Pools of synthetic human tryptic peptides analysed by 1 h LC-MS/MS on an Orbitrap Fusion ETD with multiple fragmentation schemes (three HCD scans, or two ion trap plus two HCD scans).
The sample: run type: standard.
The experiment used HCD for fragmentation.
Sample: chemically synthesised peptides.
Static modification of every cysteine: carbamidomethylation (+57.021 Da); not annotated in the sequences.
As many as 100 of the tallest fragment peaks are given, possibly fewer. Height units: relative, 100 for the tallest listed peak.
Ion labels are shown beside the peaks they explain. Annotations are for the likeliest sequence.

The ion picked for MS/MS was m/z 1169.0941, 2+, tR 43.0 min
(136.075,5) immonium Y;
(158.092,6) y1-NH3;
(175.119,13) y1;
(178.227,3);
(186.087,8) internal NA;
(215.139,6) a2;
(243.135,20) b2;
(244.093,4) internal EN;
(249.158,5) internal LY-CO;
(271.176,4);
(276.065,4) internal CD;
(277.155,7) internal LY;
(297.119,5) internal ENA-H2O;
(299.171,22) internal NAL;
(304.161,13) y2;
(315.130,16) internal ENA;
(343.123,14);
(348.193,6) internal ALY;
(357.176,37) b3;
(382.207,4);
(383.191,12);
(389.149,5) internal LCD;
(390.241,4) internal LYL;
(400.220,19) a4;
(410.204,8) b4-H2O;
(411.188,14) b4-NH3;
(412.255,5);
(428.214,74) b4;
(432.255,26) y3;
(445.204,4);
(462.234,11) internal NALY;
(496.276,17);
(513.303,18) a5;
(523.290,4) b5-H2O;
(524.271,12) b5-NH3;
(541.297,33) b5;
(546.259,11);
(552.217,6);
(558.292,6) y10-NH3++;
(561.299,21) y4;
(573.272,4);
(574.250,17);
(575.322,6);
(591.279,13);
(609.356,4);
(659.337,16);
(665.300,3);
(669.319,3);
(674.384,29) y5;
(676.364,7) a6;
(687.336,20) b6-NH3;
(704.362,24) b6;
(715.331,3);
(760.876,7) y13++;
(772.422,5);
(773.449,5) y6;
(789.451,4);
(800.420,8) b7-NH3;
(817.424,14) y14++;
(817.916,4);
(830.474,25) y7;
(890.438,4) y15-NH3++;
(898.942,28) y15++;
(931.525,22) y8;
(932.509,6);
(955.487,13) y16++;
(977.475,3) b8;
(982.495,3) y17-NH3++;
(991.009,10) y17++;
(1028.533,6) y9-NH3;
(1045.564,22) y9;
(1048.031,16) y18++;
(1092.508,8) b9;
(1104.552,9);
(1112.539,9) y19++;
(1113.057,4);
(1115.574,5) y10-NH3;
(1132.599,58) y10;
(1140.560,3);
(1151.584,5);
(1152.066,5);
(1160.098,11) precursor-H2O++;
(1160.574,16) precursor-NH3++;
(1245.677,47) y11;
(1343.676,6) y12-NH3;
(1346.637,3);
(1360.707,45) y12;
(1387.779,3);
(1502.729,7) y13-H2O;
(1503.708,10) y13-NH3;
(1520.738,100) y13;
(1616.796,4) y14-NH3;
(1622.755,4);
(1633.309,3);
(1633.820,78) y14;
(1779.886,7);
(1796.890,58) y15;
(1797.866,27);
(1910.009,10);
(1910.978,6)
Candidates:
* LENALYLCDLSNTGVLEKER (99%)
Modifications: only the fixed ones
Calculated monoisotopic mass: 2336.1682 Da
Backbone bonds with an ion: 19 of 19